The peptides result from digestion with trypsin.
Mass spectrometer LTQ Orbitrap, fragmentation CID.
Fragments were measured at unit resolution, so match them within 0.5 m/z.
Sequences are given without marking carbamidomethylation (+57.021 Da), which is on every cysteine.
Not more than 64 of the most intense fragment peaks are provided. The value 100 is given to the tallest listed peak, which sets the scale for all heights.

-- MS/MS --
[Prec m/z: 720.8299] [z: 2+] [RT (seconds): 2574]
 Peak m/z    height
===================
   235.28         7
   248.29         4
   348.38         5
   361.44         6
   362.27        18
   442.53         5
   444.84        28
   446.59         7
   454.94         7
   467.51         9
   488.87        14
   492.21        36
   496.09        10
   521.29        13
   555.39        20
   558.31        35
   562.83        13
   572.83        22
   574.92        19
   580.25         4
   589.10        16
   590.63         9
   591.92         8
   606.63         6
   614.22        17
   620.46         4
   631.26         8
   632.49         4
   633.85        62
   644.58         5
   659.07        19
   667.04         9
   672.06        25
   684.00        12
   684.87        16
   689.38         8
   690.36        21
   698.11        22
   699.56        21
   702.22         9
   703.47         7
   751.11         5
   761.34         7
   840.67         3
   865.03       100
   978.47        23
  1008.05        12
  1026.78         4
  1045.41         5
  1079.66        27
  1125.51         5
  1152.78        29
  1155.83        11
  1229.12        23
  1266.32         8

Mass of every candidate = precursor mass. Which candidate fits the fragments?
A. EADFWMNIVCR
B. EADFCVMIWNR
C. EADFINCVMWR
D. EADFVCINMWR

C, that is, EADFINCVMWR. Ion types: b and y; matched: 5 for A, 6 for B, 10 for C and 8 for D.

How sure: secure
Annotation: 492.21 = y3+ +MWR; 865.03 = y6+ +NCV; 978.47 = y7+ +I; 1125.51 = y8+ +F; 690.36 = b6+; 1266.32 = b10+; 558.31 = b5-H2O+